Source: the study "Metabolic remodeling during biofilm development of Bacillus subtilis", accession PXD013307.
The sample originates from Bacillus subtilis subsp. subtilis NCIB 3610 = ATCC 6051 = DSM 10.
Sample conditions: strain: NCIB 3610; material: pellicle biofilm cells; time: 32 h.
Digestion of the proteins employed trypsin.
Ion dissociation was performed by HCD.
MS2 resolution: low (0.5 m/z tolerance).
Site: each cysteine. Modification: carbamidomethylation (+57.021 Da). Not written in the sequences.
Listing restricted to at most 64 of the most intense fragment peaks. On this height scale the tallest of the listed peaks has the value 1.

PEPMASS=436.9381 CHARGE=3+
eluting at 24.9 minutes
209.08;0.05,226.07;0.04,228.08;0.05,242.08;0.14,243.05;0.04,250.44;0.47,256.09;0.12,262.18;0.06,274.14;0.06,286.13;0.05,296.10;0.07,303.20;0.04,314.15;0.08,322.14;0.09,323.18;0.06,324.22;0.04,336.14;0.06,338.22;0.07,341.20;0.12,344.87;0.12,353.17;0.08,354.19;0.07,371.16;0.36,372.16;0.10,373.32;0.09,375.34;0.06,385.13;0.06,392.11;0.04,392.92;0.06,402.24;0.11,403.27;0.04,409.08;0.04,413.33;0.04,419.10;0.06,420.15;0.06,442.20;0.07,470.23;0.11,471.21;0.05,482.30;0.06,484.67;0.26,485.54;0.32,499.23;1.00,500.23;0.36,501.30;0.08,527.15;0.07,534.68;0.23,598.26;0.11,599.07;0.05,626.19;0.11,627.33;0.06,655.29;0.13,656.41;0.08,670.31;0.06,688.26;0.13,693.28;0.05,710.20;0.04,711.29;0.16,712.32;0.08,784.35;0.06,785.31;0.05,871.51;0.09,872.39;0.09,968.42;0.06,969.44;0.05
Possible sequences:
#1 IKVPSEGVPVRK	0.99
Calculated monoisotopic mass: 1307.7925 Da | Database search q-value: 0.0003 | Organism: Bacillus subtilis | Residues whose order the peaks leave open: I1-K2, R11-K12
Identified fragments:
b2 242.08
y4++ 250.44
y2-NH3 286.13
y2 303.20
b3 341.20
y3-NH3 385.13
y3 402.24
y3 isotope 403.27
y9++ 484.67
y4 499.23
y4 isotope 500.23
y10++ 534.68
y5 598.26
y5 isotope 599.07
y6 655.29
b7-H2O 693.28
b7 711.29
b7 isotope 712.32
y7 784.35
y8 871.51
y9 968.42